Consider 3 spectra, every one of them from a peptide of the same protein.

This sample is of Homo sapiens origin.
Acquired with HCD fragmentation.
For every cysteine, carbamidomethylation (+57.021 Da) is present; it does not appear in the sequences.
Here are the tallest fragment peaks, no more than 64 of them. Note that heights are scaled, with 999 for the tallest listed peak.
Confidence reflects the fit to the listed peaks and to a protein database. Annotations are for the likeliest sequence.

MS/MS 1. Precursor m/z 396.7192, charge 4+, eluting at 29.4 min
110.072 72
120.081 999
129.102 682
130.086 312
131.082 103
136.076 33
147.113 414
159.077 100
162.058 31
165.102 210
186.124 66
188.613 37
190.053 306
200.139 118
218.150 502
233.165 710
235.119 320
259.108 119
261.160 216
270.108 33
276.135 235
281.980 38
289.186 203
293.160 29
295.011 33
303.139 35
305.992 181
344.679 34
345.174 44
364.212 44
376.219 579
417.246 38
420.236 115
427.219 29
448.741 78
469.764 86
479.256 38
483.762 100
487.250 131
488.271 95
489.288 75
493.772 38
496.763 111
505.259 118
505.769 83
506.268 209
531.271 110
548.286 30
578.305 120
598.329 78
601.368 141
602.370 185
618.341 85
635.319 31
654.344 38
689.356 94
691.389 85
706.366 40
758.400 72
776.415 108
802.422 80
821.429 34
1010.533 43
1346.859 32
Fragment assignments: y1 147.113, y2 218.150, y3 289.186, y4 376.219, y4^2+ 188.613, y5 505.259, y6 618.341, y8 776.415, y10 1010.533, y10^2+ 505.769, y12^2+ 598.329, b2 261.160, b9^2+ 483.762, y1-H2O 129.102, y1-NH3 130.086, y2-H2O 200.139, y5-H2O 487.250, y8-H2O 758.400, y10-H2O^2+ 496.763, a2 233.165, internal-SA-CO 131.082, internal-SA 159.077, internal-GK 186.124, internal-PH 235.119, internal-FQ 276.135, internal-GKPH 420.236, internal-PHSALE 635.319, H immonium 110.072, F immonium 120.081
Top candidate: LFQGKPHSALESAAK
Est. probability: 0.99
Could also be: n/a

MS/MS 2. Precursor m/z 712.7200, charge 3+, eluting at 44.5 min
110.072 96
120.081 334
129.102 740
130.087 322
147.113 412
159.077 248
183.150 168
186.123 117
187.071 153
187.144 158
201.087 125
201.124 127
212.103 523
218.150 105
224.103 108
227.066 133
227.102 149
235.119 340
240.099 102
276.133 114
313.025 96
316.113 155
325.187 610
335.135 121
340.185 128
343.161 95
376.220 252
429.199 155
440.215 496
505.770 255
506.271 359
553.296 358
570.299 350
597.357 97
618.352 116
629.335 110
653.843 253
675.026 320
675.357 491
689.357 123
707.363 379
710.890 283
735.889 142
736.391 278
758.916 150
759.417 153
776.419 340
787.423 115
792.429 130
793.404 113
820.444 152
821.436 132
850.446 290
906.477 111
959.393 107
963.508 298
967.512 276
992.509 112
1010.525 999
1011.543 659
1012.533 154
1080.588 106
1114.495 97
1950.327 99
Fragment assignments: y1 147.113, y2 218.150, y4 376.220, y6 618.352, y8 776.419, y10 1010.525, y10^2+ 505.770, y14^2+ 735.889, y15^2+ 792.429, y17^2+ 906.477, y18^2+ 963.508, y19^3+ 675.026, b3 325.187, b5 553.296, y1-H2O 129.102, y1-NH3 130.087, y2-NH3 201.124, y10-H2O 992.509, y13-NH3^2+ 653.843, a2 183.150, internal-NLD 343.161, internal-PNLD 440.215, internal-PHSAL 506.271, H immonium 110.072, F immonium 120.081, y19^3+ M+1 675.357
Top candidate: LPNLDLFQGKPHSALESAAK
Est. probability: 0.99
Could also be: n/a

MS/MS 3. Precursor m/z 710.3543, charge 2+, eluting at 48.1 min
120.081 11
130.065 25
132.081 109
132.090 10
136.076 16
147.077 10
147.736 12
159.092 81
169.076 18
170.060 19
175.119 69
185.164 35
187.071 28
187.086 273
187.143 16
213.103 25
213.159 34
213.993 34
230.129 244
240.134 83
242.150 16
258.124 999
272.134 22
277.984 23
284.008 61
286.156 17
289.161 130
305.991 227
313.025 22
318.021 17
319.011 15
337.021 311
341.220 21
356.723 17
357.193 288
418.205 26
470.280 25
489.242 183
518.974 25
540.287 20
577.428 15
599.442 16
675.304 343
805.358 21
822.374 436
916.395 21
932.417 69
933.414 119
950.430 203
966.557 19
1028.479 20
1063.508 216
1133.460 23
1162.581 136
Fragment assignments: y1 175.119, y2 289.161, y3 418.205, y4 489.242, y6 675.304, y7 822.374, y8 950.430, y9 1063.508, y10 1162.581, b2 258.124, b3 357.193, b4 470.280, y2-NH3 272.134, y8-H2O 932.417, y8-NH3 933.414, a2 230.129, internal-VL-CO 185.164, internal-GE 187.071, internal-VL 213.159, internal-LQ 242.150, internal-WV 286.156, internal-VLQ 341.220, F immonium 120.081, W immonium 159.092
Top candidate: AWVLQFGEAENR
Est. probability: 0.99
Could also be: n/a

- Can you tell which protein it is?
  Protein mab-21-like 2 (MAB21L2, Q9Y586).

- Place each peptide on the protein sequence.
  AWVLQFGEAENR (229-240), LPNLDLFQGKPHSALESAAK (321-340), LFQGKPHSALESAAK (326-340).

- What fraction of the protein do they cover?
  32 of the 359 residues, or 9%.